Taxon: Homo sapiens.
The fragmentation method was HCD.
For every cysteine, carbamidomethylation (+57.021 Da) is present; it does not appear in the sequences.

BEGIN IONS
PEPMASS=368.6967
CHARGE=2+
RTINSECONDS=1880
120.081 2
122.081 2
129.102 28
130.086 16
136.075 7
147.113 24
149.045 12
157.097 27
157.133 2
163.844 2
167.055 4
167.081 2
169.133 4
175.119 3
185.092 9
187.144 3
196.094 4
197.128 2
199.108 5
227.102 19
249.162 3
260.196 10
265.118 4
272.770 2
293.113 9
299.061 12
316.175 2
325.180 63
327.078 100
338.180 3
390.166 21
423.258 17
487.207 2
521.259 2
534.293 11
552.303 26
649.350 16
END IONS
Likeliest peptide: SPEYLK (0.50) or SPEYIK (0.50)
Observed mass: 735.379 Da
Labelled peaks (first sequence): y1 at 147.113 | y2 at 260.196 | y3 at 423.258 | y4 at 552.303 | y5 at 649.350 | y5++ at 325.180 | b2 at 185.092 | y1-H2O at 129.102 | y1-NH3 at 130.086 | y4-H2O at 534.293 | y5-H2O++ at 316.175 | b2-H2O at 167.081 | a2 at 157.097 | int. PE-CO at 199.108 | int. PE at 227.102 | int. EY-CO at 265.118 | int. EY at 293.113 | int. PEY at 390.166 | immonium Y at 136.075